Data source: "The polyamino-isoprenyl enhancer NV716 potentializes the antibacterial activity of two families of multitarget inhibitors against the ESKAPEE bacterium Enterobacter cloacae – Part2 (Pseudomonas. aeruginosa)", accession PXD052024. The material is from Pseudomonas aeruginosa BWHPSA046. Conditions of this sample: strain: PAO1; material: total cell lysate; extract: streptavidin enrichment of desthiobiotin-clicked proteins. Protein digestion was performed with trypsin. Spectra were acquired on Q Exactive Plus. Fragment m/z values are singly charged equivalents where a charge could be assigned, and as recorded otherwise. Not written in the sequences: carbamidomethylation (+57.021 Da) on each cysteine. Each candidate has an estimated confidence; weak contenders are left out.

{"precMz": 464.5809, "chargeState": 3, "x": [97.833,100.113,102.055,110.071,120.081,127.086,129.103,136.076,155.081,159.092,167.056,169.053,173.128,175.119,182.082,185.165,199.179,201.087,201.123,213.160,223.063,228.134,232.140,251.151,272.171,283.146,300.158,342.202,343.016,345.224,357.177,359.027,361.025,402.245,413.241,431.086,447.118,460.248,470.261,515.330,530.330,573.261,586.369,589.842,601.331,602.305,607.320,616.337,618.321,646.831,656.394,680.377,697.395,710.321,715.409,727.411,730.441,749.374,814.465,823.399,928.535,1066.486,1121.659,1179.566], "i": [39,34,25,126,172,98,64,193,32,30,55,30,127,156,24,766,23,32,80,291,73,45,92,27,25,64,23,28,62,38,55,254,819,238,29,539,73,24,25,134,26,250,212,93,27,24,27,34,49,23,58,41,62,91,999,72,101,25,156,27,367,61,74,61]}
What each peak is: 175.119 -> y1; 232.140 -> y2; 573.261 -> y5; 710.321 -> y6; 823.399 -> y7; 1066.486 -> y9; 1179.566 -> y10; 646.831 -> y11++; 213.160 -> b2; 185.165 -> a2; 357.177 -> internal-LNE; 470.261 -> internal-LLNE; 102.055 -> Imm-E; 110.071 -> Imm-H
Best hit: VLLNELHPEDGR
Estimated confidence: secure
Modified residues: none; Calculated mass: 1390.7205 Da; Matched intensity: 26%; Bond coverage: 8 of 11; Protein: Ribosomal RNA large subunit methyltransferase J (rlmJ, A0A071L2W9); Taxon: Pseudomonas aeruginosa; Order not shown by the fragments: N4-E5, P8-D10